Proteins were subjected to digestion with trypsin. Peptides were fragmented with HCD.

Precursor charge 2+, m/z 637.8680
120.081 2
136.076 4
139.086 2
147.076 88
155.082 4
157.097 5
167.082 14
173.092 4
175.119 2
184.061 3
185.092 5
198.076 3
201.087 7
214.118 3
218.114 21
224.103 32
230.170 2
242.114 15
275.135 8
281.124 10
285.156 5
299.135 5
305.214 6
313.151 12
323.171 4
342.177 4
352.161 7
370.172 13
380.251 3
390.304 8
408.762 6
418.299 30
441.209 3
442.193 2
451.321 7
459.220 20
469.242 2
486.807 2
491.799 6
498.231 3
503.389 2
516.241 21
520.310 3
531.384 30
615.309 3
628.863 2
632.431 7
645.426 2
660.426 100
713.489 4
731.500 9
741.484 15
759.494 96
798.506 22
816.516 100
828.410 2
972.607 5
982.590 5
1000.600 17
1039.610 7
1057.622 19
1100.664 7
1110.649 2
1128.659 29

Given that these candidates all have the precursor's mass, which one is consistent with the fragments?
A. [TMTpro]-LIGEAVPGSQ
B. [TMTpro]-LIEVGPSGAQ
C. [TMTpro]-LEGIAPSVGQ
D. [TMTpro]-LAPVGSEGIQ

Answer B: [TMTpro]-LIEVGPSGAQ. Matching b and y ions: 4 for A, 14 for B, 3 for C and 3 for D.

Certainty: 99%
Annotated peaks:
147.076 y1
155.082 internal GP
157.097 internal VG
167.082 internal PS-H2O
185.092 internal PS
201.087 y2-NH3
218.114 y2
224.103 internal GPS-H2O
242.114 internal GPS
275.135 y3
299.135 internal GPSG
305.214 tag ion
313.151 internal PSGA
390.304 a1
418.299 b1
441.209 y5-H2O
442.193 y5-NH3
459.220 y5
498.231 y6-H2O
503.389 a2
516.241 y6
531.384 b2
615.309 y7
628.863 parent-H2O++
632.431 a3
660.426 b3
731.500 a4
741.484 b4-H2O
759.494 b4
798.506 b5-H2O
816.516 b5
972.607 a7
982.590 b7-H2O
1000.600 b7
1039.610 b8-H2O
1057.622 b8
1100.664 a9
1110.649 b9-H2O
1128.659 b9